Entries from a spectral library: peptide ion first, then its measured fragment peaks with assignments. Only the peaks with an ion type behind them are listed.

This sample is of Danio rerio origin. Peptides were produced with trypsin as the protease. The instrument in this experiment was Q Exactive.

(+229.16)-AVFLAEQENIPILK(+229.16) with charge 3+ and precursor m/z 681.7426
102.06 / 1268 imm E
120.08 / 1621 imm F
183.15 / 1226 int. IP-CO
211.14 / 1258 int. IP
230.17 / 7132 cleaved tag
376.28 / 6405 y1+
400.28 / 2875 b2+
489.36 / 6815 y2+
547.35 / 4848 b3+
660.43 / 9574 b4+
699.50 / 10000 y4+
731.46 / 5562 b5+
860.51 / 3333 b6+
Probability: 99%

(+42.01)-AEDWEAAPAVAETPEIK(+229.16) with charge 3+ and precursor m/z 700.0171
102.06 / 2227 imm E
114.06 / 2338 b1+
141.10 / 2830 int. AP-CO
159.09 / 10000 imm W
169.10 / 5964 int. AP
199.11 / 949 int. TP
227.07 / 2141 int. ED-H2O
227.10 / 1688 int. PE
230.17 / 5268 cleaved tag
240.13 / 726 int. AAP
243.10 / 1888 b2+
245.08 / 3059 int. ED
268.17 / 2674 int. PAV
316.13 / 963 int. WE
339.20 / 1017 int. APAV
358.12 / 1992 b3+
358.23 / 712 y4++
376.28 / 7692 y1+
468.25 / 724 int. PAVAE
489.36 / 4934 y2+
544.20 / 1894 b4+
618.40 / 2180 y3+
715.46 / 9740 y4+
816.51 / 763 y5+
Probability: 99%

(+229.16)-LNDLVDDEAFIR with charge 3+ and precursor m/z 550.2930
102.06 / 328 imm E
120.08 / 1377 imm F
175.12 / 1227 y1+
230.17 / 1406 cleaved tag
231.06 / 314 int. DD
245.08 / 359 int. DE
271.18 / 373 y2-NH3+
288.20 / 280 y2+
343.26 / 984 b1+
360.10 / 839 int. DDE
435.27 / 315 y3+
457.30 / 1750 b2+
506.31 / 1455 y4+
572.32 / 10000 b3+
635.35 / 1266 y5+
685.41 / 1807 b4+
750.38 / 361 y6+
865.40 / 1532 y7+
Probability: 99%